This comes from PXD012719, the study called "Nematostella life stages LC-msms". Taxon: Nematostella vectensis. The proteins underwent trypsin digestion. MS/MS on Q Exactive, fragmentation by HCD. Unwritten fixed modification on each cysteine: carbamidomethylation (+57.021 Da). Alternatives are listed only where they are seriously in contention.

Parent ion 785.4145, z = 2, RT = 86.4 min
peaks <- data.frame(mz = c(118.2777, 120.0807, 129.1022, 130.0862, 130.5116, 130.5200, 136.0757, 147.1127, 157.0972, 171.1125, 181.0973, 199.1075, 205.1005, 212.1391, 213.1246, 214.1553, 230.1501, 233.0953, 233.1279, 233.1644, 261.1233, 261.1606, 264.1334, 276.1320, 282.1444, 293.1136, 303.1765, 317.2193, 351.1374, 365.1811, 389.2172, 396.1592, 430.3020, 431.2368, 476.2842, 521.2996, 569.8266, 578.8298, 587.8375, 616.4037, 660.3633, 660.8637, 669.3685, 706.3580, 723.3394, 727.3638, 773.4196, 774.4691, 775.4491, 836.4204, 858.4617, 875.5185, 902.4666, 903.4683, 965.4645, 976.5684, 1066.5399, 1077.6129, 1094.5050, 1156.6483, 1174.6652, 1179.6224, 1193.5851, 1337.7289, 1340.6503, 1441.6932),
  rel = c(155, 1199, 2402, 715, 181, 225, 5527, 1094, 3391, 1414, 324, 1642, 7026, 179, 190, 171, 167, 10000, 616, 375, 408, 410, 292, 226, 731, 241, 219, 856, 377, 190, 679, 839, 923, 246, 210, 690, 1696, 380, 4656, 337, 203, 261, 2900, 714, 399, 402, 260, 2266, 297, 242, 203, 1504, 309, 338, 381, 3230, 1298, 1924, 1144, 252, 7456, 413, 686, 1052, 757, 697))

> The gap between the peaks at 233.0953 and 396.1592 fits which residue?
A residue mass of 163.0633, that of tyrosine (Y), matches the observed gap of 163.0639.

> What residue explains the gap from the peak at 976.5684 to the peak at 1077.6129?
The residue mass of threonine (T) is 101.0477, which matches the gap of 101.0445.

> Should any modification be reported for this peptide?
No, there is none to report.

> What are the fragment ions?
y1 +K at 147.11; y3 +GI at 317.22; y4 +L at 430.30; y6 +SV at 616.40; y8 +GT at 774.47; y9 +T at 875.52; y10 +T at 976.57; y11 +T at 1077.61; y12 +P at 1174.67; y12(2+) at 587.84; y13 +Y at 1337.73; y13(2+) at 669.37; b2 +TM at 233.10; b3 +Y at 396.16; y1-H2O at 129.10; y1-NH3 at 130.09; y12-H2O at 1156.65; y12-H2O(2+) at 578.83; y13-H2O(2+) at 660.36; a2 at 205.10; int(LG) at 171.11; int(PT-H2O) at 181.10; int(PT) at 199.11; int(YP-CO) at 233.13; int(YP) at 261.12; immonium Y at 136.08; y13-H2O(2+) iso1 at 660.86

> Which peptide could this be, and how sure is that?
1) TMYPTTTGTSVLGIK (very strong)

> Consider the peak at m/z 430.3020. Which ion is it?
Identity of m/z 430.3020: y4 - the last 4 residues (LGIK), charge 1+.